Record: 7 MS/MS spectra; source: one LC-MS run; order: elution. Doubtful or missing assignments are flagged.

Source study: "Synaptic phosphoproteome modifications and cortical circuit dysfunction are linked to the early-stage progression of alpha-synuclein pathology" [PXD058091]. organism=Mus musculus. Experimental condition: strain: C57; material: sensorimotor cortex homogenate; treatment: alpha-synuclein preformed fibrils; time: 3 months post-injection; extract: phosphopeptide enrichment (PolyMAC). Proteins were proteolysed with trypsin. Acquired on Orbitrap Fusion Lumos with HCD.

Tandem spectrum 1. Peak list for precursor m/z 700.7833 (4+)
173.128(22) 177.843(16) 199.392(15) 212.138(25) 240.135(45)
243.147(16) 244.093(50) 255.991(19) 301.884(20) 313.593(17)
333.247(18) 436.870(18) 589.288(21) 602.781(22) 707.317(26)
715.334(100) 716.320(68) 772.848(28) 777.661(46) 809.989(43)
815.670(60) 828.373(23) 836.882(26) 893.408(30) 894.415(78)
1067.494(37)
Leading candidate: GS[Phospho]LDSDNDDEKDPQHSSNATHHADK
Est. probability: 60%
Could also be: GSLDS[Phospho]DNDDEKDPQHSSNATHHADK (prob. 30%)
The site of the modification is ambiguous.
Precursor neutral mass: 2799.104 Da
Ion assignments for the first candidate:
173.128(22)(?) 177.843(16)(?) 199.392(15)(?) 212.138(25)(?) 240.135(45)(b3-H3PO4)
243.147(16)(?) 244.093(50)(?) 255.991(19)(?) 301.884(20)(?) 313.593(17)(?)
333.247(18)(?) 436.870(18)(?) 589.288(21)(y5-H2O) 602.781(22)(y11++) 707.317(26)(?)
715.334(100)(y13++) 716.320(68)(?) 772.848(28)(y14++) 777.661(46)(?) 809.989(43)(?)
815.670(60)(?) 828.373(23)(y15-NH3++) 836.882(26)(y15++) 893.408(30)(y8) 894.415(78)(?)
1067.494(37)(y10)

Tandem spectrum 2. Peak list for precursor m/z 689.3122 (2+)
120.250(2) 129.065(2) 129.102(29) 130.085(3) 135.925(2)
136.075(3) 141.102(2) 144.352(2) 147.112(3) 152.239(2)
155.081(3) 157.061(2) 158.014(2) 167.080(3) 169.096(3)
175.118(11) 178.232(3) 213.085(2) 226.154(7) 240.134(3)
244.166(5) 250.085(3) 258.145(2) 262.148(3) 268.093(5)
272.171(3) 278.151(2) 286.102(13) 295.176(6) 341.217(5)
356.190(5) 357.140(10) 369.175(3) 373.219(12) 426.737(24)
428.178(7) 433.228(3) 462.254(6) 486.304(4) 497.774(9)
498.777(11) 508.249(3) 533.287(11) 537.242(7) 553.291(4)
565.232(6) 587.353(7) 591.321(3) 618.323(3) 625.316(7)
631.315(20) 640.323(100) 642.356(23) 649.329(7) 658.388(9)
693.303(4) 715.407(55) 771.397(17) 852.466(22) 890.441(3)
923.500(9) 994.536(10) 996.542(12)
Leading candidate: SS[Phospho]EAAHGATLPTR
Est. probability: 55%
Could also be: S[Phospho]SEAAHGATLPTR (prob. 45%)
The site of the modification is ambiguous.
Precursor neutral mass: 1376.610 Da
Ion assignments for the first candidate:
120.250(2)(?) 129.065(2)(internal GA) 129.102(29)(?) 130.085(3)(?) 135.925(2)(?)
136.075(3)(?) 141.102(2)(?) 144.352(2)(?) 147.112(3)(?) 152.239(2)(?)
155.081(3)(?) 157.061(2)(b2-H3PO4) 158.014(2)(?) 167.080(3)(?) 169.096(3)(?)
175.118(11)(y1) 178.232(3)(?) 213.085(2)(?) 226.154(7)(?) 240.134(3)(?)
244.166(5)(?) 250.085(3)(?) 258.145(2)(?) 262.148(3)(?) 268.093(5)(?)
272.171(3)(?) 278.151(2)(?) 286.102(13)(b3-H3PO4) 295.176(6)(?) 341.217(5)(?)
356.190(5)(y3-NH3) 357.140(10)(b4-H3PO4) 369.175(3)(?) 373.219(12)(y3) 426.737(24)(y8++)
428.178(7)(b5-H3PO4) 433.228(3)(?) 462.254(6)(y9++) 486.304(4)(y4) 497.774(9)(y10++)
498.777(11)(?) 508.249(3)(?) 533.287(11)(?) 537.242(7)(?) 553.291(4)(y11-H2O++)
565.232(6)(b6-H3PO4) 587.353(7)(y5) 591.321(3)(?) 618.323(3)(?) 625.316(7)(?)
631.315(20)(?) 640.323(100)(p-H3PO4++) 642.356(23)(?) 649.329(7)(?) 658.388(9)(y6)
693.303(4)(?) 715.407(55)(y7) 771.397(17)(?) 852.466(22)(y8) 890.441(3)(?)
923.500(9)(y9) 994.536(10)(y10) 996.542(12)(?)

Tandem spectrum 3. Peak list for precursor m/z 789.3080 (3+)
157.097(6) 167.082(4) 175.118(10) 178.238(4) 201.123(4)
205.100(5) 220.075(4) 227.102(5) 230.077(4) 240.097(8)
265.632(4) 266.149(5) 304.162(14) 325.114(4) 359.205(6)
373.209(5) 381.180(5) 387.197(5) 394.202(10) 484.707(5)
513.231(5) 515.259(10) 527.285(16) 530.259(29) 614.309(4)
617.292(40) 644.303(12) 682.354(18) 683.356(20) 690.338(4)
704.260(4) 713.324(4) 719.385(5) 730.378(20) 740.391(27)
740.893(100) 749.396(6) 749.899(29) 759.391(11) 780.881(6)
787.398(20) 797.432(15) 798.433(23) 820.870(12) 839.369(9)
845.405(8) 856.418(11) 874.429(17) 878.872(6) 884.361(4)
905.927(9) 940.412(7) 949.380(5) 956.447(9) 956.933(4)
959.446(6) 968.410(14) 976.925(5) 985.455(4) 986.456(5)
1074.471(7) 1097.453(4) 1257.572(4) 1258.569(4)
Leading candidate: C[Carbamidomethyl]SS[Phospho]PVDMDHSNAEGGQSPGPEK
Est. probability: 65%
Could also be: C[Carbamidomethyl]S[Phospho]SPVDMDHSNAEGGQSPGPEK (prob. 20%)
The site of the modification is ambiguous.
Precursor neutral mass: 2364.902 Da
Ion assignments for the first candidate:
157.097(6)(?) 167.082(4)(?) 175.118(10)(?) 178.238(4)(?) 201.123(4)(?)
205.100(5)(?) 220.075(4)(a2) 227.102(5)(?) 230.077(4)(?) 240.097(8)(?)
265.632(4)(?) 266.149(5)(?) 304.162(14)(?) 325.114(4)(?) 359.205(6)(?)
373.209(5)(y3) 381.180(5)(?) 387.197(5)(?) 394.202(10)(?) 484.707(5)(?)
513.231(5)(?) 515.259(10)(?) 527.285(16)(y5) 530.259(29)(?) 614.309(4)(y6)
617.292(40)(?) 644.303(12)(?) 682.354(18)(?) 683.356(20)(?) 690.338(4)(?)
704.260(4)(?) 713.324(4)(?) 719.385(5)(?) 730.378(20)(?) 740.391(27)(?)
740.893(100)(?) 749.396(6)(?) 749.899(29)(?) 759.391(11)(?) 780.881(6)(?)
787.398(20)(?) 797.432(15)(?) 798.433(23)(?) 820.870(12)(?) 839.369(9)(?)
845.405(8)(?) 856.418(11)(y9) 874.429(17)(?) 878.872(6)(?) 884.361(4)(?)
905.927(9)(?) 940.412(7)(?) 949.380(5)(?) 956.447(9)(?) 956.933(4)(?)
959.446(6)(?) 968.410(14)(?) 976.925(5)(?) 985.455(4)(y10) 986.456(5)(y10 isotope)
1074.471(7)(?) 1097.453(4)(?) 1257.572(4)(y13) 1258.569(4)(y13 isotope)

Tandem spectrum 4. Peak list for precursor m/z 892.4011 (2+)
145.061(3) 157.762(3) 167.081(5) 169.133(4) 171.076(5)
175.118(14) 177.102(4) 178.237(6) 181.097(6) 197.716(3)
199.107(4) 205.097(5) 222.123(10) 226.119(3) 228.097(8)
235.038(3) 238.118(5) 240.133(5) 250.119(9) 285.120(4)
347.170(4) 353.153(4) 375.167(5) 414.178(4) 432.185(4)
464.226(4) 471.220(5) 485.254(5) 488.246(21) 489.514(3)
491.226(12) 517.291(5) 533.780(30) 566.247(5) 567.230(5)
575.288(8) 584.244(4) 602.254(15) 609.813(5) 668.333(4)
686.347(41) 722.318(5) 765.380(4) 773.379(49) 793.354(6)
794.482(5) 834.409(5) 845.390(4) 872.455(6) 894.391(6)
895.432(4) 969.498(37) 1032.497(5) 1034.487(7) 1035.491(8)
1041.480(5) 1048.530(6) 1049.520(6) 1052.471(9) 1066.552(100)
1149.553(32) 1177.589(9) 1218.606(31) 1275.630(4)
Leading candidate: FGST[Phospho]GSTPPVSPTPSER
Est. probability: 40%
Could also be: FGSTGST[Phospho]PPVSPTPSER (prob. 25%); FGS[Phospho]TGSTPPVSPTPSER (prob. 20%); FGSTGS[Phospho]TPPVSPTPSER (prob. 15%)
The site of the modification is ambiguous.
Precursor neutral mass: 1782.788 Da
Ion assignments for the first candidate:
145.061(3)(internal GS) 157.762(3)(?) 167.081(5)(?) 169.133(4)(?) 171.076(5)(?)
175.118(14)(y1) 177.102(4)(a2) 178.237(6)(?) 181.097(6)(internal TP-H2O) 197.716(3)(?)
199.107(4)(internal TP) 205.097(5)(b2) 222.123(10)(?) 226.119(3)(?) 228.097(8)(?)
235.038(3)(?) 238.118(5)(?) 240.133(5)(?) 250.119(9)(?) 285.120(4)(?)
347.170(4)(?) 353.153(4)(?) 375.167(5)(b4-H3PO4) 414.178(4)(?) 432.185(4)(b5-H3PO4)
464.226(4)(?) 471.220(5)(y4-NH3) 485.254(5)(y9++) 488.246(21)(y4) 489.514(3)(?)
491.226(12)(?) 517.291(5)(?) 533.780(30)(y10++) 566.247(5)(?) 567.230(5)(?)
575.288(8)(?) 584.244(4)(?) 602.254(15)(?) 609.813(5)(?) 668.333(4)(y6-H2O)
686.347(41)(y6) 722.318(5)(?) 765.380(4)(?) 773.379(49)(y7) 793.354(6)(?)
794.482(5)(?) 834.409(5)(?) 845.390(4)(?) 872.455(6)(y8) 894.391(6)(?)
895.432(4)(?) 969.498(37)(y9) 1032.497(5)(?) 1034.487(7)(?) 1035.491(8)(?)
1041.480(5)(?) 1048.530(6)(?) 1049.520(6)(y10-NH3) 1052.471(9)(?) 1066.552(100)(y10)
1149.553(32)(?) 1177.589(9)(?) 1218.606(31)(?) 1275.630(4)(?)

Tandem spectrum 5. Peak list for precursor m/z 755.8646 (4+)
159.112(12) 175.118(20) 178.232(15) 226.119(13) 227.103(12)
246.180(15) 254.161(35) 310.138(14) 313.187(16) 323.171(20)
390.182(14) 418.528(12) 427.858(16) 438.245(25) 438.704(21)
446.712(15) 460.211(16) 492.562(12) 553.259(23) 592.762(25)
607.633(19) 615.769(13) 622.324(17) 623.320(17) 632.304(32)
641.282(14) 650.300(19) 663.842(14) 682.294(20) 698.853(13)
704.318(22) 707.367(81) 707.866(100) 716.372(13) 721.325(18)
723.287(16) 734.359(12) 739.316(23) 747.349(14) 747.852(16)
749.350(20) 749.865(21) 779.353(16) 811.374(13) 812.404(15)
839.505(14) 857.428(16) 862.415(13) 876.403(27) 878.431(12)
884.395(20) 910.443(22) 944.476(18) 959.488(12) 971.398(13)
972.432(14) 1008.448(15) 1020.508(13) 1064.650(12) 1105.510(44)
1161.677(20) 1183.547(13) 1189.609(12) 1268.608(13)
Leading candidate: RPTT[Phospho]PAPTPTTPPQPPDPSKPPPGPM[Oxidation]QH
Est. probability: 60%
Could also be: RPT[Phospho]TPAPTPTTPPQPPDPSKPPPGPM[Oxidation]QH (prob. 20%)
The site of the modification is ambiguous.
Precursor neutral mass: 3019.429 Da
Ion assignments for the first candidate:
159.112(12)(?) 175.118(20)(?) 178.232(15)(?) 226.119(13)(?) 227.103(12)(?)
246.180(15)(?) 254.161(35)(b2) 310.138(14)(internal PPD) 313.187(16)(internal PSK) 323.171(20)(internal PPQ)
390.182(14)(y7++) 418.528(12)(?) 427.858(16)(?) 438.245(25)(b4-H3PO4) 438.704(21)(y8++)
446.712(15)(?) 460.211(16)(?) 492.562(12)(?) 553.259(23)(?) 592.762(25)(b11-NH3++)
607.633(19)(?) 615.769(13)(?) 622.324(17)(?) 623.320(17)(?) 632.304(32)(internal PPQPPD)
641.282(14)(?) 650.300(19)(?) 663.842(14)(?) 682.294(20)(y6) 698.853(13)(?)
704.318(22)(b6) 707.367(81)(?) 707.866(100)(?) 716.372(13)(?) 721.325(18)(?)
723.287(16)(?) 734.359(12)(?) 739.316(23)(?) 747.349(14)(?) 747.852(16)(?)
749.350(20)(y14++) 749.865(21)(?) 779.353(16)(y7) 811.374(13)(?) 812.404(15)(y8-CH4SO)
839.505(14)(?) 857.428(16)(?) 862.415(13)(?) 876.403(27)(y8) 878.431(12)(?)
884.395(20)(b8-H2O) 910.443(22)(y17++) 944.476(18)(?) 959.488(12)(?) 971.398(13)(?)
972.432(14)(?) 1008.448(15)(?) 1020.508(13)(?) 1064.650(12)(?) 1105.510(44)(?)
1161.677(20)(?) 1183.547(13)(b11-H2O) 1189.609(12)(?) 1268.608(13)(?)

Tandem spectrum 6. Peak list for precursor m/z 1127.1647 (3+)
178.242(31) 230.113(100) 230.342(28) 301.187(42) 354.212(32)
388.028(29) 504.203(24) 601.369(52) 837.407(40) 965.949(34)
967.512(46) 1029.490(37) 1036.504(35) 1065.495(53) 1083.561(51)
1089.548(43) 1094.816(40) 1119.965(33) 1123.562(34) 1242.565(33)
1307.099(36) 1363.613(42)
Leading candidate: SAAVLEEHAQEDTAQETHLSS[Phospho]PAES[Phospho]PQKTK
Est. probability: 55%
Precursor neutral mass: 3378.472 Da
Ion assignments:
178.242(31)(?) 230.113(100)(b3) 230.342(28)(?) 301.187(42)(y5++) 354.212(32)(internal PQK)
388.028(29)(?) 504.203(24)(?) 601.369(52)(y5) 837.407(40)(b8) 965.949(34)(?)
967.512(46)(y9-H3PO4) 1029.490(37)(?) 1036.504(35)(b10) 1065.495(53)(y9) 1083.561(51)(?)
1089.548(43)(?) 1094.816(40)(?) 1119.965(33)(?) 1123.562(34)(?) 1242.565(33)(?)
1307.099(36)(?) 1363.613(42)(b13-H2O)

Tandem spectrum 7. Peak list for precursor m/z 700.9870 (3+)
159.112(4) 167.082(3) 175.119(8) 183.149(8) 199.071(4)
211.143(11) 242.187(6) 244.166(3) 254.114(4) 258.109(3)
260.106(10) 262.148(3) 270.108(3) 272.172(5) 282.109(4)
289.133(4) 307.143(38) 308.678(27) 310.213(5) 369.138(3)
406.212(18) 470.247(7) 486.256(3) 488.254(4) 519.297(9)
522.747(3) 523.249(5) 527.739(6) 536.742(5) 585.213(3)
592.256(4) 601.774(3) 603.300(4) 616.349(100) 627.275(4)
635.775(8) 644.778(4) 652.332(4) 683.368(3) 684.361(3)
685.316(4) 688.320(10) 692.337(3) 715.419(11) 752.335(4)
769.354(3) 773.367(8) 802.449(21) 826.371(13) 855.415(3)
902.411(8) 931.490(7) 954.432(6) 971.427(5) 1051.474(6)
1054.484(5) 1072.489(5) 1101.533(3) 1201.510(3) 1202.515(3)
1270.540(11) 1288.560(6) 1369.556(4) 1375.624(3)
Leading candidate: LKEDSEAES[Phospho]TESVPLVC[Carbamidomethyl]K
Est. probability: 90%
Could also be: LKEDSEAEST[Phospho]ESVPLVC[Carbamidomethyl]K (prob. 10%)
The site of the modification is ambiguous.
Cleavages seen: 11 of 17
Precursor neutral mass: 2099.939 Da
Stretches of unproven order: L1-K2, E3-D4, S5-A7, S9-T10, C17-K18
Ion assignments for the first candidate:
159.112(4)(?) 167.082(3)(?) 175.119(8)(?) 183.149(8)(internal PL-CO) 199.071(4)(?)
211.143(11)(internal PL) 242.187(6)(b2) 244.166(3)(?) 254.114(4)(?) 258.109(3)(?)
260.106(10)(internal VC[Carbamidomethyl]) 262.148(3)(?) 270.108(3)(?) 272.172(5)(?) 282.109(4)(?)
289.133(4)(y2-H2O) 307.143(38)(y2) 308.678(27)(y5++) 310.213(5)(internal VPL) 369.138(3)(?)
406.212(18)(y3) 470.247(7)(internal PLVC[Carbamidomethyl]) 486.256(3)(b4) 488.254(4)(?) 519.297(9)(y4)
522.747(3)(?) 523.249(5)(?) 527.739(6)(?) 536.742(5)(b10-H3PO4++) 585.213(3)(?)
592.256(4)(?) 601.774(3)(?) 603.300(4)(?) 616.349(100)(y5) 627.275(4)(?)
635.775(8)(?) 644.778(4)(b12-H3PO4++) 652.332(4)(?) 683.368(3)(?) 684.361(3)(?)
685.316(4)(?) 688.320(10)(?) 692.337(3)(?) 715.419(11)(y6) 752.335(4)(?)
769.354(3)(?) 773.367(8)(b7) 802.449(21)(y7) 826.371(13)(?) 855.415(3)(?)
902.411(8)(b8) 931.490(7)(y8) 954.432(6)(?) 971.427(5)(b9-H3PO4) 1051.474(6)(?)
1054.484(5)(?) 1072.489(5)(b10-H3PO4) 1101.533(3)(?) 1201.510(3)(?) 1202.515(3)(?)
1270.540(11)(?) 1288.560(6)(b12-H3PO4) 1369.556(4)(?) 1375.624(3)(?)